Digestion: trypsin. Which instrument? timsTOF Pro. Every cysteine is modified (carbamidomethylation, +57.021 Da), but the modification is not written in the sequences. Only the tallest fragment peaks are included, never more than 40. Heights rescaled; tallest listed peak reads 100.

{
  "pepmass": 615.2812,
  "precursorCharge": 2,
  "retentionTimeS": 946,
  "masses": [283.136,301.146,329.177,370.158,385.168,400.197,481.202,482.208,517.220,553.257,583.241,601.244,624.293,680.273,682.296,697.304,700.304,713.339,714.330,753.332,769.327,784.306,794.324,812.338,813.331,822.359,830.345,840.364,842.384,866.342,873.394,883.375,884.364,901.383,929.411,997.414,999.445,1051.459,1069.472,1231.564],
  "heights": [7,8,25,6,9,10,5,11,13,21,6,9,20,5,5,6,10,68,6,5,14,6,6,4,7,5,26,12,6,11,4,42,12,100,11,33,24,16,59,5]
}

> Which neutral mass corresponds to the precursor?
The calculation (m/z − 1.00728) × 2 returns 1228.548 Da.

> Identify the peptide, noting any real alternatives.
NSVSEPTDAPAAA, probability 0.99

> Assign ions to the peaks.
- b3-H2O, 283.136
- b3, 301.146
- y4, 329.177
- int. PTDA, 385.168
- b5, 517.220
- int. PTDAPA, 553.257
- b7-H2O, 697.304
- y8, 713.339
- b8-H2O, 812.338
- b8-NH3, 813.331
- b8, 830.345
- y9, 842.384
- b9-H2O, 883.375
- b9-NH3, 884.364
- b9, 901.383
- y10, 929.411
- b11-H2O, 1051.459
- b11, 1069.472

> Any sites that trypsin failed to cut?
Missed sites: 0.